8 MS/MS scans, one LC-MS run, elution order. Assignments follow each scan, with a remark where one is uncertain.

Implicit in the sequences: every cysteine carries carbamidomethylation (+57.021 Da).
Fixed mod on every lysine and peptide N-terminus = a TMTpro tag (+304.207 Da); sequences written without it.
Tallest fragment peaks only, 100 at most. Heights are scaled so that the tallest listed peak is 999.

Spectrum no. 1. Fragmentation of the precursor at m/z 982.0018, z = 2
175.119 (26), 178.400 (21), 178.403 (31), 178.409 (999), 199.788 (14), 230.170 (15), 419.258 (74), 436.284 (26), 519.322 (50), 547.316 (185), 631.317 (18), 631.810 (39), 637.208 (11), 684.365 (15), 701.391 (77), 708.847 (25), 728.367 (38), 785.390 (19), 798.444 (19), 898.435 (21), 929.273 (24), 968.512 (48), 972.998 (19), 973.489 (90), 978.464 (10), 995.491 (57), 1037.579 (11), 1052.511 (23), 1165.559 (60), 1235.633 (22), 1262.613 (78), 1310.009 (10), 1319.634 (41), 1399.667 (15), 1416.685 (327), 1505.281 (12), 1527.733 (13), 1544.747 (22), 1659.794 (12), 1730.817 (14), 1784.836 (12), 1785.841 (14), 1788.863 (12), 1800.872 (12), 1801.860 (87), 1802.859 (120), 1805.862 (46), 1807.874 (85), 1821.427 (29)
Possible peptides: {"NQPGPP[Oxidation]GPP[Oxidation]GPP[Oxidation]GSAGAR": 0.75}
Identified fragments:
- 175.119: y1
- 631.317: y7
- 728.367: y8
- 785.390: y9
- 898.435: y10
- 995.491: y11
- 1052.511: y12
- 1165.559: y13
- 1262.613: y14
- 631.810: y14(2+)
- 1319.634: y15
- 1416.685: y16
- 708.847: y16(2+)
- 1544.747: y17
- 419.258: b1
- 547.316: b2
- 701.391: b4
- 798.444: b5
- 968.512: b7
- 1235.633: b10
- 978.464: y11-NH3
- 1399.667: y16-NH3
- 684.365: b4-NH3
- 519.322: a2
- 972.998: precursor-H2O(2+)
- 973.489: precursor-NH3(2+)

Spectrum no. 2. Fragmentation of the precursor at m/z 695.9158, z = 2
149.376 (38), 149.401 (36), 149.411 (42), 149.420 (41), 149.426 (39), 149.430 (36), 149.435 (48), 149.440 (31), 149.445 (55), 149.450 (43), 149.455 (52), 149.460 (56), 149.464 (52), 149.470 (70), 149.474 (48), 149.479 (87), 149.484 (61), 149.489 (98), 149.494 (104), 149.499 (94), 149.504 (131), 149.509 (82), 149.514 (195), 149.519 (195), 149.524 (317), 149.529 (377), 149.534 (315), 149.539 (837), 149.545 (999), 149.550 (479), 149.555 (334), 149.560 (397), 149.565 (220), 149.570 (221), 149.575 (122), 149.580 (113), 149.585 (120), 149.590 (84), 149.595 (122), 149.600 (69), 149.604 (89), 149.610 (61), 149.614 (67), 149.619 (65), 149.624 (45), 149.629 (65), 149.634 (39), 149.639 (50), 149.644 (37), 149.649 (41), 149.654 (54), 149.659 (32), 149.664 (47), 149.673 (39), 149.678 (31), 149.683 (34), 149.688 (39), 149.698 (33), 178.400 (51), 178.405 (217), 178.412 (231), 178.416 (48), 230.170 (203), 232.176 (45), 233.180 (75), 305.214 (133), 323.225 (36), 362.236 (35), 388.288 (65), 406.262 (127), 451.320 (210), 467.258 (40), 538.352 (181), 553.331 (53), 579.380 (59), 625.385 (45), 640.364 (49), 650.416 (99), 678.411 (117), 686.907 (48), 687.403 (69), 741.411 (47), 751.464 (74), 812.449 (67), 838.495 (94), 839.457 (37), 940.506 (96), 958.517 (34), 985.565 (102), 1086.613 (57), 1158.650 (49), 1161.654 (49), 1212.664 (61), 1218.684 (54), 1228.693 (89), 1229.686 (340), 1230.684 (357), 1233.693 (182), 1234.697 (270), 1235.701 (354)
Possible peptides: {"TFSAQTK": 0.60}
Identified fragments:
- 451.320: y1
- 751.464: y4
- 838.495: y5
- 985.565: y6
- 406.262: b1
- 553.331: b2
- 640.364: b3
- 839.457: b5
- 940.506: b6
- 686.907: precursor-H2O(2+)
- 687.403: precursor-NH3(2+)
- 305.214: cleaved tag

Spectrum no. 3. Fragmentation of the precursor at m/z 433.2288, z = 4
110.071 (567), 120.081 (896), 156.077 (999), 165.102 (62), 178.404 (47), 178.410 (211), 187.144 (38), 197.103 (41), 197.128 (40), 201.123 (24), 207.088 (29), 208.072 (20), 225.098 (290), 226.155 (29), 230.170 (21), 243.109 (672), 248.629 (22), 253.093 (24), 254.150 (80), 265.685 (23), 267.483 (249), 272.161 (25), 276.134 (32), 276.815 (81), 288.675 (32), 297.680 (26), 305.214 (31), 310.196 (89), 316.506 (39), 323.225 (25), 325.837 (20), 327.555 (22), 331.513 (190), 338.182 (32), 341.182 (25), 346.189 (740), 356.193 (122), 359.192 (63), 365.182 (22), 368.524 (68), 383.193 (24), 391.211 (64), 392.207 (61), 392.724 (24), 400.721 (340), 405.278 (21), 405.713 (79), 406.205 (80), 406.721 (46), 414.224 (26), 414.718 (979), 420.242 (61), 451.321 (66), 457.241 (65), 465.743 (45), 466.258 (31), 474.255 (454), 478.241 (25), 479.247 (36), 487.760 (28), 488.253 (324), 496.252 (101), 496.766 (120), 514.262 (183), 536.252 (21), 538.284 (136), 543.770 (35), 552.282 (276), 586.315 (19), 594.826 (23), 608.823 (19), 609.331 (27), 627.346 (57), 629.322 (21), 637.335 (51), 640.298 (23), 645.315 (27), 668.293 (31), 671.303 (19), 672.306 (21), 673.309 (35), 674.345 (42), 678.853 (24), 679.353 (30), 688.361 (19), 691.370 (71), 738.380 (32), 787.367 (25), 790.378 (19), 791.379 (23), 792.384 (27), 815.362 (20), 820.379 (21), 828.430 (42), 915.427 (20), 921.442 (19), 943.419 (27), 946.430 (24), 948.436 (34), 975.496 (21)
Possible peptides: {"DRDHFQLGTLSH": 0.99}
Order not shown by the fragments: none
Identified fragments:
- 156.077: y1
- 243.109: y2
- 356.193: y3
- 457.241: y4
- 514.262: y5
- 627.346: y6
- 420.242: b1
- 288.675: b2(2+)
- 691.370: b3
- 346.189: b3(2+)
- 828.430: b4
- 414.718: b4(2+)
- 276.815: b4(3+)
- 975.496: b5
- 488.253: b5(2+)
- 325.837: b5(3+)
- 552.282: b6(2+)
- 368.524: b6(3+)
- 608.823: b7(2+)
- 637.335: b8(2+)
- 225.098: y2-H2O
- 338.182: y3-H2O
- 496.252: y5-H2O
- 248.629: y5-H2O(2+)
- 609.331: y6-H2O
- 738.380: y7-NH3
- 674.345: b3-NH3
- 405.713: b4-H2O(2+)
- 406.205: b4-NH3(2+)
- 479.247: b5-H2O(2+)
- 543.770: b6-NH3(2+)
- 678.853: b9-H2O(2+)
- 201.123: internal LS
- 253.093: internal DH
- 254.150: internal LGT-H2O
- 272.161: internal LGT
- 276.134: internal FQ
- 359.192: internal GTLS
- 110.071: imm. H
- 120.081: imm. F
- 305.214: cleaved tag
- 679.353: b9-H2O(2+)+i

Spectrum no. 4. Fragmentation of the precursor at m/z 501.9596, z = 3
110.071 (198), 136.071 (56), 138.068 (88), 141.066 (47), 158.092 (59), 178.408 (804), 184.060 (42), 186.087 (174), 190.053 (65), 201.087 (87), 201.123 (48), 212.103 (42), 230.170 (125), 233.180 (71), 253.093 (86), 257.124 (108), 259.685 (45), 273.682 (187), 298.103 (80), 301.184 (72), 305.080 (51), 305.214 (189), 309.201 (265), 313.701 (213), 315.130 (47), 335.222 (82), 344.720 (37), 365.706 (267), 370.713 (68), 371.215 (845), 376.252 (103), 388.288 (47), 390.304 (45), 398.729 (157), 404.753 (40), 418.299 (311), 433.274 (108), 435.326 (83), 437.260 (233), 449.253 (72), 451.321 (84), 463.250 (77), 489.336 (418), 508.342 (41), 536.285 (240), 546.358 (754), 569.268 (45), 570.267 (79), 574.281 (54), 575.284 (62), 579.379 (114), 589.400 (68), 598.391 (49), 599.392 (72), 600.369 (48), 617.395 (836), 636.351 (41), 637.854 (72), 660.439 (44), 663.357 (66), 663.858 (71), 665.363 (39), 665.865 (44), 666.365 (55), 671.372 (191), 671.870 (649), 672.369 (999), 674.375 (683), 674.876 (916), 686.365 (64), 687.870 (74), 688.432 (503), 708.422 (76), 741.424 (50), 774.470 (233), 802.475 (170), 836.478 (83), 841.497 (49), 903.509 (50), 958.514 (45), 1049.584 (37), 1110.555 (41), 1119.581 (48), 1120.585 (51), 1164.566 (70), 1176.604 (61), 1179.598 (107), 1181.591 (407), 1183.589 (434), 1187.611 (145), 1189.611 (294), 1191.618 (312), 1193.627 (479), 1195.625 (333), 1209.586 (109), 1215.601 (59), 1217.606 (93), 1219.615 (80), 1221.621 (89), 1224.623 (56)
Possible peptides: {"QILDEAGK and a sodium ion in place of a proton (+21.982 Da), position not fixed by the fragments": 0.40}
Identified fragments:
- 451.321: y1
- 508.342: y2
- 579.379: y3
- 365.706: y4(2+)
- 958.514: y6
- 433.274: b1
- 546.358: b2
- 774.470: b4
- 305.214: cleaved tag

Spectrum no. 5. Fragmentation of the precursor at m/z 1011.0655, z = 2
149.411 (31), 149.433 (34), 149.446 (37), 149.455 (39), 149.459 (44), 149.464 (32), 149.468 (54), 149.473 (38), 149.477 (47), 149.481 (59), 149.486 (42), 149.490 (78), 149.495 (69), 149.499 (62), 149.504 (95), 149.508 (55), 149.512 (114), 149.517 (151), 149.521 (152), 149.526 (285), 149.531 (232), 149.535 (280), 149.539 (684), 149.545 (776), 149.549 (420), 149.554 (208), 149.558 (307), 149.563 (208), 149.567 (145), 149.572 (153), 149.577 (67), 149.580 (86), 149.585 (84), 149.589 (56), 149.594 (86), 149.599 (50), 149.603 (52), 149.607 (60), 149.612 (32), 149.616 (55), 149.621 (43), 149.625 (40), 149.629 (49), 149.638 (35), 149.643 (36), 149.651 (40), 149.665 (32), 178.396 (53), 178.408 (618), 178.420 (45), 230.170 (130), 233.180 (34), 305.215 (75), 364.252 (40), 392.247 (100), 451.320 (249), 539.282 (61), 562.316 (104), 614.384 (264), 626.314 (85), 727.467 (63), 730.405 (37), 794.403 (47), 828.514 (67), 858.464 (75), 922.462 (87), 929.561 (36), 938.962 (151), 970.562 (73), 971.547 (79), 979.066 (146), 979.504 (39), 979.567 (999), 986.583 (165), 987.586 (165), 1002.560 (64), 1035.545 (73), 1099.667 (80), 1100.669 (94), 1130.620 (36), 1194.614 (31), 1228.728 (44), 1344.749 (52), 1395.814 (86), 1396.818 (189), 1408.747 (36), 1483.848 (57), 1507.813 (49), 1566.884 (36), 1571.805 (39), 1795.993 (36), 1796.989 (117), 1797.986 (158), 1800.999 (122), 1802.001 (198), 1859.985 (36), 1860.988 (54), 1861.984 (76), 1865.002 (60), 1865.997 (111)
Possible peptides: {"SM[Oxidation]SPAQLGTTIYK": 0.90}
Order not shown by the fragments: P4-A5
Identified fragments:
- 451.320: y1
- 614.384: y2
- 727.467: y3
- 828.514: y4
- 929.561: y5
- 986.583: y6
- 1099.667: y7
- 1395.814: y10
- 392.247: b1
- 539.282: b2
- 626.314: b3
- 794.403: b5
- 922.462: b6
- 1035.545: b7
- 562.316: b3-CH4SO
- 730.405: b5-CH4SO
- 858.464: b6-CH4SO
- 971.547: b7-CH4SO
- 364.252: a1
- 979.066: precursor-CH4SO(2+)
- 1002.560: precursor-NH3(2+)
- 305.215: cleaved tag
- 987.586: y6+i
- 1100.669: y7+i

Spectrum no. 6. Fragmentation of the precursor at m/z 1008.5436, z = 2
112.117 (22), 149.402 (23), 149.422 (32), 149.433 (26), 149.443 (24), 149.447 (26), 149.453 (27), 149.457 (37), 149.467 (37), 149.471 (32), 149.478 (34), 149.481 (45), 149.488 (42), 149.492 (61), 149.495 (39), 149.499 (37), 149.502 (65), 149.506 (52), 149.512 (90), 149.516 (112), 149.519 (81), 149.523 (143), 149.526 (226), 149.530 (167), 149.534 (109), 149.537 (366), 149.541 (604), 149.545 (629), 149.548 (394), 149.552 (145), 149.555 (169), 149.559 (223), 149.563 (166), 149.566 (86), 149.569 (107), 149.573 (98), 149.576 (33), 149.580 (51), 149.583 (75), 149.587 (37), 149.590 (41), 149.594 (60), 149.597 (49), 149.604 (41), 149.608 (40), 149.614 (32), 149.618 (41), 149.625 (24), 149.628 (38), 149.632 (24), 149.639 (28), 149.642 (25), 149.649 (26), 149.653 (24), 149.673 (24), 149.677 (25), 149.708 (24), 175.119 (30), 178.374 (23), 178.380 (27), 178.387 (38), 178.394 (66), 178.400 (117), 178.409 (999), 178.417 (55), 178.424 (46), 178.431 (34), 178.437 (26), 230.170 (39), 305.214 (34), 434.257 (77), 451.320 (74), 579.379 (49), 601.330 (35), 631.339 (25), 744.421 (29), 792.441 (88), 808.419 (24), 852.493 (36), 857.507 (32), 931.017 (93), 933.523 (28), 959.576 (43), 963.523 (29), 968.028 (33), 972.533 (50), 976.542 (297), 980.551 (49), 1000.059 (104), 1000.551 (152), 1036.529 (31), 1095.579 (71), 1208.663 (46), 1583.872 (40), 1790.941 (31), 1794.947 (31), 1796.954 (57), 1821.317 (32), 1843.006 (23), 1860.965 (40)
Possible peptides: {"M[Oxidation]ENIIDQCLQK": 0.65}
Identified fragments:
- 451.320: y1
- 579.379: y2
- 852.493: y4
- 980.551: y5
- 1095.579: y6
- 1208.663: y7
- 808.419: b4
- 1036.529: b6
- 963.523: y5-NH3
- 631.339: b3-CH4SO
- 744.421: b4-CH4SO
- 857.507: b5-CH4SO
- 972.533: b6-CH4SO
- 976.542: precursor-CH4SO(2+)
- 305.214: cleaved tag

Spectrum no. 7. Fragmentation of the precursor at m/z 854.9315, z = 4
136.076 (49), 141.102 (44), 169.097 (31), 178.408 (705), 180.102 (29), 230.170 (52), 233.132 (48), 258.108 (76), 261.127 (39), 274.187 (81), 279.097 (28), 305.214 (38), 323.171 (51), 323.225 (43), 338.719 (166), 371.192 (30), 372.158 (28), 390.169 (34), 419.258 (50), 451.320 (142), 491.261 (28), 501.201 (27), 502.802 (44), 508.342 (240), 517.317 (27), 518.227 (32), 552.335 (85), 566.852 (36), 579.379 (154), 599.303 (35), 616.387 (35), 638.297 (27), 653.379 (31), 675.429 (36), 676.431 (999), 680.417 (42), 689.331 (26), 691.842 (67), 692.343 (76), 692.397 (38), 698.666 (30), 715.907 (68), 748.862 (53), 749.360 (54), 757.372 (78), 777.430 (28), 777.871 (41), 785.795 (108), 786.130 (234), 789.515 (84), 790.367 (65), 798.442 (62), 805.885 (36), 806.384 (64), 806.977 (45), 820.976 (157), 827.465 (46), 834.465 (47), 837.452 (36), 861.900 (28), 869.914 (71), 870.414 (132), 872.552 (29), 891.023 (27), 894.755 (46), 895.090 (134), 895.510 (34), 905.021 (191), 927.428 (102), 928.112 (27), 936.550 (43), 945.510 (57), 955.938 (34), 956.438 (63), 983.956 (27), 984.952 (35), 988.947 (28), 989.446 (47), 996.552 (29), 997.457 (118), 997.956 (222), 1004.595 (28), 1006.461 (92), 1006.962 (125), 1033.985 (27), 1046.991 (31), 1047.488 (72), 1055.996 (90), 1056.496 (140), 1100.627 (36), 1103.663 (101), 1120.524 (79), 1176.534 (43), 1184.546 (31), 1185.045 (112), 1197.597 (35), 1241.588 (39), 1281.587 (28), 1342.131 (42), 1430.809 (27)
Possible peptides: {"GGPPGQFHDNAN[Deamidated]GGQNGTVQEIM[Oxidation]IPAGK": 0.50, "GGPPGQFHDNANGGQN[Deamidated]GTVQEIM[Oxidation]IPAGK": 0.40}
The doubt is over which residue is modified.
Identified fragments (first sequence):
- 451.320: y1
- 508.342: y2
- 579.379: y3
- 676.431: y4
- 338.719: y4(2+)
- 789.515: y5
- 936.550: y6
- 419.258: b2
- 798.442: b6
- 945.510: b7
- 1197.597: b9
- 599.303: b9(2+)
- 691.842: b11(2+)
- 749.360: b12(2+)
- 777.871: b13(2+)
- 806.384: b14(2+)
- 870.414: b15(2+)
- 927.428: b16(2+)
- 955.938: b17(2+)
- 1006.461: b18(2+)
- 1055.996: b19(2+)
- 1184.546: b21(2+)
- 872.552: y6-CH4SO
- 861.900: b15-NH3(2+)
- 997.457: b18-H2O(2+)
- 997.956: b18-NH3(2+)
- 1046.991: b19-H2O(2+)
- 1047.488: b19-NH3(2+)
- 141.102: internal PA-CO
- 169.097: internal PA
- 233.132: internal IM[Oxidation]-CO
- 258.108: internal QE
- 261.127: internal IM[Oxidation]
- 371.192: internal QEI
- 372.158: internal EIM[Oxidation]-H2O
- 390.169: internal EIM[Oxidation]
- 518.227: internal QEIM[Oxidation]
- 305.214: cleaved tag
- 692.343: b11(2+)+i
- 956.438: b17(2+)+i
- 1006.962: b18(2+)+i
- 1056.496: b19(2+)+i

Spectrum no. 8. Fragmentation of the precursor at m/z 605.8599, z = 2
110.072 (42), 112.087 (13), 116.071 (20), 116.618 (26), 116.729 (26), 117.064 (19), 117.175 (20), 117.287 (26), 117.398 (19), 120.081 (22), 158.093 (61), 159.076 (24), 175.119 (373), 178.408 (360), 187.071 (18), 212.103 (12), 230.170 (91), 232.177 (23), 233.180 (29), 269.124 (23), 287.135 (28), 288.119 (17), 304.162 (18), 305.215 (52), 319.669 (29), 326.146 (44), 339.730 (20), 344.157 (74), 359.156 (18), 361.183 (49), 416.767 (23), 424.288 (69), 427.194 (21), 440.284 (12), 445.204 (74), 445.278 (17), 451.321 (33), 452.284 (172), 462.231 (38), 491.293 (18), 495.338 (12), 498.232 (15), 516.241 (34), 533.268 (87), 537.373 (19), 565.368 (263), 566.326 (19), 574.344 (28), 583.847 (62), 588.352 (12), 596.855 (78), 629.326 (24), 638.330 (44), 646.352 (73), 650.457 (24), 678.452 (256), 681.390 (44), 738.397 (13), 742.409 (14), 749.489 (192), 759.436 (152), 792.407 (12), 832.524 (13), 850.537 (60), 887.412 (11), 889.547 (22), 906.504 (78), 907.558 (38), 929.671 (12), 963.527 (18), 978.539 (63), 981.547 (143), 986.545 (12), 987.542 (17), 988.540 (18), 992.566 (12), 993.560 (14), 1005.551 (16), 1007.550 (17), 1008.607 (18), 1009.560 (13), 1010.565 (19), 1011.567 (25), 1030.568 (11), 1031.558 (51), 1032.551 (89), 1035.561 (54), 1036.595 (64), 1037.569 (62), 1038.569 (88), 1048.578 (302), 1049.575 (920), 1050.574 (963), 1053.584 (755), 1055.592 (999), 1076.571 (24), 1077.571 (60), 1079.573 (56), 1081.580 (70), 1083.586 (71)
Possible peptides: {"FLIATGER": 0.99}
Order not shown by the fragments: none
Identified fragments:
- 175.119: y1
- 304.162: y2
- 361.183: y3
- 462.231: y4
- 533.268: y5
- 646.352: y6
- 759.436: y7
- 452.284: b1
- 565.368: b2
- 678.452: b3
- 749.489: b4
- 850.537: b5
- 907.558: b6
- 1036.595: b7
- 158.093: y1-NH3
- 287.135: y2-NH3
- 344.157: y3-NH3
- 445.204: y4-NH3
- 516.241: y5-NH3
- 629.326: y6-NH3
- 742.409: y7-NH3
- 832.524: b5-H2O
- 889.547: b6-H2O
- 424.288: a1
- 537.373: a2
- 650.457: a3
- 1008.607: a7
- 596.855: precursor-H2O(2+)
- 288.119: internal TGE
- 359.156: internal ATGE
- 112.087: imm. R-NH3
- 120.081: imm. F
- 305.215: cleaved tag

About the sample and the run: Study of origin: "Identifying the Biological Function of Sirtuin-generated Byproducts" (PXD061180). The sample derives from Homo sapiens. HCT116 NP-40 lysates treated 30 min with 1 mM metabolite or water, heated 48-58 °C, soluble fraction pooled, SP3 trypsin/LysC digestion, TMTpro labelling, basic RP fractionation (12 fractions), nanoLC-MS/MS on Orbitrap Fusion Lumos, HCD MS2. The sample: strain: HCT116; material: cell lysate; extract: soluble fraction after 48-58 °C heat gradient; multiplexed treatments: water control, O-acetyl-ADP-ribose, ADP-ribose, nicotinamide, NAD, AMP (1 mM each). Peptides were produced with trypsin as the protease. Instrument: Orbitrap Fusion Lumos, HCD.